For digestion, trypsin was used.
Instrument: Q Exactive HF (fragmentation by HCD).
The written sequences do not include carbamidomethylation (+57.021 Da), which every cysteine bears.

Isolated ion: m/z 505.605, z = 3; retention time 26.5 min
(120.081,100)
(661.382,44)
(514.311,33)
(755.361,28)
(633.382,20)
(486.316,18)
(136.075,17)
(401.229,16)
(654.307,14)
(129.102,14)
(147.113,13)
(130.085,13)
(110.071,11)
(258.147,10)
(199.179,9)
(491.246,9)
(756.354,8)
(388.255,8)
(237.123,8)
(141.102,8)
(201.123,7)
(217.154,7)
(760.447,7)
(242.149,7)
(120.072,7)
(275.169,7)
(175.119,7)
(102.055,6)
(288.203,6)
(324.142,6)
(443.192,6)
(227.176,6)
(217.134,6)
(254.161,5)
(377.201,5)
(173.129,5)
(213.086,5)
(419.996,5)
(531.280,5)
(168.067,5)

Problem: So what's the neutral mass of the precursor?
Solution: 1513.793 Da, the result of (m/z minus 1.00728) times 3.

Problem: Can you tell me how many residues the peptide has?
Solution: It has 12 residues.

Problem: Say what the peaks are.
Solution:
y1+ +K 147.113
y3+ +TE 377.201
y4+ +N 491.246
y5+ +Y 654.307
y6+ +T 755.361
b2+ +RP 254.161
b3+ +F 401.229
b4+ +I 514.311
b5+ +F 661.382
b6+ +V 760.447
y1-H2O+ 129.102
y1-NH3+ 130.085
y2-H2O+ 258.147
y4-H2O++ 237.123
a4+ 486.316
a5+ 633.382
int VT-CO 173.129
int VT 201.123
imm(E) 102.055
imm(F) 120.081
imm(Y) 136.075

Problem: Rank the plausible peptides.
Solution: RPFIFVTYNTEK
Est. probability: 99%

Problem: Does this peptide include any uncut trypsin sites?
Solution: Count: 0.

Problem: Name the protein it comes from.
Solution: RRM domain-containing protein (H312_02562, A0A059EZA8), residues 112 to 123.